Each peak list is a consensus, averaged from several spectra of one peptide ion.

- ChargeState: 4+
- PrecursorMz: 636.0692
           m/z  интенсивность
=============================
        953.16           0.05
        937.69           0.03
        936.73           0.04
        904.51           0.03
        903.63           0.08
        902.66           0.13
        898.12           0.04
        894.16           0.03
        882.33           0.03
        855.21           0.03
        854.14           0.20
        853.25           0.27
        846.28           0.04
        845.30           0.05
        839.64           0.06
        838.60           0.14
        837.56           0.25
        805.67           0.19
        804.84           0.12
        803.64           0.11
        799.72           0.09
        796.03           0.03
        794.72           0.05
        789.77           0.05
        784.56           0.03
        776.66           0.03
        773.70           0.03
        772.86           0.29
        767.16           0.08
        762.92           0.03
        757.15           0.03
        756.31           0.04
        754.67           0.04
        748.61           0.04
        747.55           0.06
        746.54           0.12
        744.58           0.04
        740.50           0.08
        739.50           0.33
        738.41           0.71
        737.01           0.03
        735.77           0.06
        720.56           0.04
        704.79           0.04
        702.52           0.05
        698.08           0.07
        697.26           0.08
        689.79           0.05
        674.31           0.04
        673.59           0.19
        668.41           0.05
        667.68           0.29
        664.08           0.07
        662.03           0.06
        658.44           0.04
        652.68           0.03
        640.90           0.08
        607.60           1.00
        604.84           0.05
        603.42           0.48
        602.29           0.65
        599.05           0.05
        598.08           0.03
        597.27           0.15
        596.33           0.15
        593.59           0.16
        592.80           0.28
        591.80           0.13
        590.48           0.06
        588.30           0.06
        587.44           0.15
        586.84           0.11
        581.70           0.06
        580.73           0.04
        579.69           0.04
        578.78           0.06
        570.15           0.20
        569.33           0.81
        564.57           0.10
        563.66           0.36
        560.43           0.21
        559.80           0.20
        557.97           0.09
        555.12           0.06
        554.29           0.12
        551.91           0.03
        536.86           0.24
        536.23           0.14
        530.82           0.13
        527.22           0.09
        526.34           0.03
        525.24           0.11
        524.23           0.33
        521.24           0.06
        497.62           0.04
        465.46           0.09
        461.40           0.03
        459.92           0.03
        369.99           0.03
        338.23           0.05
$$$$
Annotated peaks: y2 +YR = 338.23 | y3 +W = 524.23 | y5 +TL = 738.41 | y6 +V = 837.56 | y13³⁺ = 586.84 | b5 = 569.33 | b7 +TN = 784.56 | b10²⁺ +HNF = 591.80 | b12²⁺ +T[+79.9663]K = 746.54 | b13²⁺ +N = 803.64 | b15²⁺ +VV = 902.66 | b15³⁺ = 602.29 | b17³⁺ or b11-H2O²⁺ = 673.59 | y3 M+1 = 525.24 | b5 M+1 = 570.15 | y5 M+1 = 739.50 | y6 M+1 = 838.60
Candidate peptides: {"KFGHVTNHNFT[+79.9663]KNVVTLWYR": "95%"}
Theoretical neutral mass: 2540.2478 Da
Explained intensity: 35%
Cleavages seen: 9 of 19

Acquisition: Origin (species): Plasmodium falciparum. Fragmentation by CID. The fragment scans are low resolution (about ±0.5 m/z).